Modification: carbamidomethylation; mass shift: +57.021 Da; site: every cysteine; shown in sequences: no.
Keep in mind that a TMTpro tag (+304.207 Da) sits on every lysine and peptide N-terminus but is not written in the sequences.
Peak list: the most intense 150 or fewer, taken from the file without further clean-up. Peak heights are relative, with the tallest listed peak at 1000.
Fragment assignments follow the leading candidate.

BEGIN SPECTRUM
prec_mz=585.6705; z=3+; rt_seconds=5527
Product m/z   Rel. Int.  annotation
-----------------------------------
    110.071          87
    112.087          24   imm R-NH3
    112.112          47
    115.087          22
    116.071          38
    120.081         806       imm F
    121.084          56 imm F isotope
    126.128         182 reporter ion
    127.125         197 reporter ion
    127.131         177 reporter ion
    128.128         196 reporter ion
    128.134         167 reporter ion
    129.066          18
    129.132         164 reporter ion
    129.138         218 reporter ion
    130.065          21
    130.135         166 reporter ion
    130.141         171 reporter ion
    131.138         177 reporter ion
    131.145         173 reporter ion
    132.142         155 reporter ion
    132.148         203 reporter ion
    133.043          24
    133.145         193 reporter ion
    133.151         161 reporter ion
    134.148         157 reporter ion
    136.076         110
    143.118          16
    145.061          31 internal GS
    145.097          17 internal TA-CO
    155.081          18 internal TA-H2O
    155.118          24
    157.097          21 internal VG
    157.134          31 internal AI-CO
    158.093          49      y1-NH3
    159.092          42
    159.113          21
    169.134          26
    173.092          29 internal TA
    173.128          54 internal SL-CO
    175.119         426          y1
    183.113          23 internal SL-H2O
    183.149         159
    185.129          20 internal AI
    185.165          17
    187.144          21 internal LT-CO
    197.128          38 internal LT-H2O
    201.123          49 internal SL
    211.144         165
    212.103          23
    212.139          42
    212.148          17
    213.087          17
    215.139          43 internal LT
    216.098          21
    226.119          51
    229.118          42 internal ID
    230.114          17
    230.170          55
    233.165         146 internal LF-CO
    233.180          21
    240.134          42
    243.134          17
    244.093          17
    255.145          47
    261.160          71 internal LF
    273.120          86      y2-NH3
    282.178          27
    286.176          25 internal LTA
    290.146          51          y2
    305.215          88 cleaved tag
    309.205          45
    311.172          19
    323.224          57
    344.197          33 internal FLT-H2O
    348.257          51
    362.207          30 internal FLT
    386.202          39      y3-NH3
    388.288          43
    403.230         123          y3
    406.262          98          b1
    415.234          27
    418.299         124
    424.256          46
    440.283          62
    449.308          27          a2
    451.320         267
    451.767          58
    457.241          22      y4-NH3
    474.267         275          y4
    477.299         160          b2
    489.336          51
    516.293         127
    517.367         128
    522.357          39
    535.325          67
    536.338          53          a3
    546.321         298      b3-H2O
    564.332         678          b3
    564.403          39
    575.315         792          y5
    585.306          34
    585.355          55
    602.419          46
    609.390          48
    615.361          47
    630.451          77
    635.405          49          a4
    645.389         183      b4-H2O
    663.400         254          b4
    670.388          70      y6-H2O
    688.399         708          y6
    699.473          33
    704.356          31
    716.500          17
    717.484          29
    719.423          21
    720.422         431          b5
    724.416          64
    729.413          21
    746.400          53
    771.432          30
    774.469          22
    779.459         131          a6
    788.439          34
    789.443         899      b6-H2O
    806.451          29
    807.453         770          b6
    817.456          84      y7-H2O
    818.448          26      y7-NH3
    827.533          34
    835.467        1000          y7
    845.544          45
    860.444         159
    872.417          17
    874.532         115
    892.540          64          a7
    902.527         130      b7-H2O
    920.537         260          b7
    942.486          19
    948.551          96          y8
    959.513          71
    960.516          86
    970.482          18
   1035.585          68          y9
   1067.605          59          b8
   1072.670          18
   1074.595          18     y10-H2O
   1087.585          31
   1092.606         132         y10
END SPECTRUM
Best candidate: TASVGSLFLTAIDR (near certain)
Formula: C72[13C]7H132N18[15N]2O24
Monoisotopic mass: 1753.9899 Da
Matched intensity: 78%
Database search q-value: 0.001
Protein: Cannabinoid receptor 1 (Cnr1, P20272)
Precursor neutral mass: 1753.990 Da
Order taken from the database: none

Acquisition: Species sampled: Rattus norvegicus. Sample details: material: hippocampus; time: young adult (8 weeks old at start); tmt mix: ethanol gavage and water gavage rats; fraction: 13. Digest: trypsin. Tandem mass spectra were obtained on Q Exactive HF.